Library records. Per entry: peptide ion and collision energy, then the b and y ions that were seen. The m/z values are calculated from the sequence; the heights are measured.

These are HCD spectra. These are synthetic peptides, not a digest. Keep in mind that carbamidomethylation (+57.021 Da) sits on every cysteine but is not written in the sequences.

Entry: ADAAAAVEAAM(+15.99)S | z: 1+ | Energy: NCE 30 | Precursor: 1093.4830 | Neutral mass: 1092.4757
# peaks
253.085/22 <y2>
258.108/27 <b3>
329.146/42 <b4>
395.159/15 <y4>
400.183/92 <b5>
471.220/100 <b6>
570.288/57 <b7>
699.331/56 <b8>
770.368/42 <b9>
841.405/13 <b10>
$$$$

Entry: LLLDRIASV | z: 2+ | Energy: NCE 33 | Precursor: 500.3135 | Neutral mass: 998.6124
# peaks
118.086/4 <y1>
205.118/10 <y2>
227.175/17 <b2>
545.341/8 <y5>
611.388/5 <b5>
660.367/20 <y6>
724.472/3 <b6>
773.452/100 <y7>
795.509/8 <b7>
882.541/4 <b8>
886.536/20 <y8>
$$$$

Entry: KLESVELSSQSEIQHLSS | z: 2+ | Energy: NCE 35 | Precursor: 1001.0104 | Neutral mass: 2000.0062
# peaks
242.186/34 <b2>
371.229/52 <b3>
443.225/100 <y4>
458.261/16 <b4>
557.329/50 <b5>
571.283/28 <y5>
594.809/18 <b11^2>
684.367/18 <y6>
686.372/48 <b6>
799.456/38 <b7>
813.410/12 <y7>
848.431/14 <b15^2>
886.488/24 <b8>
973.520/20 <b9>
1101.579/14 <b10>
1115.533/16 <y10>
1188.611/12 <b11>
1202.565/24 <y11>
1315.649/16 <y12>
1317.653/22 <b12>
$$$$

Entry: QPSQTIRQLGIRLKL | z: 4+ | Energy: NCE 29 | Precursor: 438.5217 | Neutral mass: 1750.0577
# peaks
132.102/31 <y1>
260.197/2 <y2>
313.151/5 <b3>
366.249/5 <y9^3>
403.943/14 <y10^3>
437.626/43 <y11^3>
480.312/10 <y12^3>
497.963/40 <b13^3>
509.323/38 <y13^3>
540.662/100 <b14^3>
541.674/19 <y14^3>
548.869/12 <y9^2>
605.411/12 <y10^2>
655.935/38 <y11^2>
699.488/12 <y6>
719.964/2 <y12^2>
763.480/7 <y13^2>
$$$$

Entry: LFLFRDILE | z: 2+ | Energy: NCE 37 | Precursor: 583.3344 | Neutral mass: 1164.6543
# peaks
148.060/20 <y1>
261.160/20 <b2>
374.244/2 <b3>
645.357/15 <y5>
677.413/2 <b5>
792.440/71 <b6>
905.524/100 <b7>
1018.608/4 <b8>
1052.578/24 <y8>
$$$$

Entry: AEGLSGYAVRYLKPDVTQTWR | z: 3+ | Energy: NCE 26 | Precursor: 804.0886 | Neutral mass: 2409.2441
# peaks
175.119/5 <y1>
258.108/26 <b3>
371.193/7 <b4>
458.225/3 <b5>
501.754/30 <y8^2>
502.762/5 <b10^2>
515.246/2 <b6>
565.801/9 <y9^2>
584.293/7 <b11^2>
590.305/2 <y4>
622.343/2 <y10^2>
640.835/2 <b12^2>
691.352/9 <y5>
704.883/11 <b13^2>
753.409/2 <b14^2>
781.926/5 <y12^2>
790.421/18 <y6>
810.923/7 <b15^2>
831.460/8 <y13^2>
860.457/2 <b16^2>
866.978/17 <y14^2>
905.448/7 <y7>
948.510/9 <y15^2>
977.021/38 <y16^2>
1002.500/86 <y8>
1004.516/9 <b10>
1020.537/100 <y17^2>
1077.079/8 <y18^2>
1105.589/60 <y19^2>
1130.595/11 <y9>
1167.579/5 <b11>
1170.111/3 <y20^2>
1243.679/3 <y10>
1280.663/27 <b12>
1408.758/17 <b13>
$$$$

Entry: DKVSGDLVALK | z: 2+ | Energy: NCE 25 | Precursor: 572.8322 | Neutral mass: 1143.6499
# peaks
147.113/16 <y1>
244.129/84 <b2>
260.197/8 <y2>
331.234/16 <y3>
343.198/68 <b3>
430.230/12 <b4>
515.319/48 <y10^2>
543.386/8 <y5>
602.278/4 <b6>
715.435/16 <y7>
802.467/100 <y8>
814.430/4 <b8>
885.468/8 <b9>
901.535/80 <y9>
998.552/8 <b10>
$$$$

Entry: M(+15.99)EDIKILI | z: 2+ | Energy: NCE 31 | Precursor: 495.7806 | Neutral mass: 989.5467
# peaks
132.102/91 <y1>
245.186/80 <y2>
277.085/38 <b2>
358.270/4 <y3>
373.691/17 <b6^2>
392.112/70 <b3>
430.233/7 <b7^2>
486.365/33 <y4>
505.196/63 <b4>
599.449/16 <y5>
633.291/30 <b5>
714.476/19 <y6>
746.375/100 <b6>
843.519/7 <y7>
859.459/27 <b7>
$$$$

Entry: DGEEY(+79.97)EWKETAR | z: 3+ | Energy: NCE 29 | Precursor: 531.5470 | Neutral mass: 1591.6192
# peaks
173.056/25 <b2>
175.119/14 <y1>
246.156/7 <y2>
302.098/14 <b3>
302.674/12 <y5^2>
347.204/21 <y3>
395.714/16 <y6^2>
460.235/7 <y7^2>
476.246/53 <y4>
581.750/89 <y8^2>
604.341/25 <y5>
646.271/100 <y9^2>
710.793/19 <y10^2>
739.303/17 <y11^2>
790.421/15 <y6>
919.463/6 <y7>
$$$$

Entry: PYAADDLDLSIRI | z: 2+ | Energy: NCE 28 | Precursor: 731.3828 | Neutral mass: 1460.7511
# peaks
261.123/73 <b2>
288.203/9 <y2>
332.160/57 <b3>
401.287/5 <y3>
403.198/19 <b4>
488.319/19 <y4>
518.225/20 <b5>
601.403/24 <y5>
633.251/12 <b6>
665.836/13 <b12^2>
682.856/8 <y12^2>
716.430/25 <y6>
746.336/4 <b7>
829.514/22 <y7>
861.362/9 <b8>
944.541/28 <y8>
974.447/3 <b9>
1059.568/44 <y9>
1061.479/1 <b10>
1130.605/52 <y10>
1201.642/100 <y11>
1364.706/24 <y12>
$$$$

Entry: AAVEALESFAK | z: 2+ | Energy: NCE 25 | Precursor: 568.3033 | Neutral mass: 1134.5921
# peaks
143.081/33 <b2>
147.113/10 <y1>
218.150/6 <y2>
242.150/49 <b3>
365.218/6 <y3>
371.193/27 <b4>
442.230/17 <b5>
447.732/3 <y8^2>
452.250/22 <y4>
497.266/73 <y9^2>
532.785/4 <y10^2>
555.314/9 <b6>
581.293/35 <y5>
684.356/4 <b7>
694.377/48 <y6>
765.414/88 <y7>
771.388/2 <b8>
894.457/100 <y8>
993.525/31 <y9>
1064.562/3 <y10>
$$$$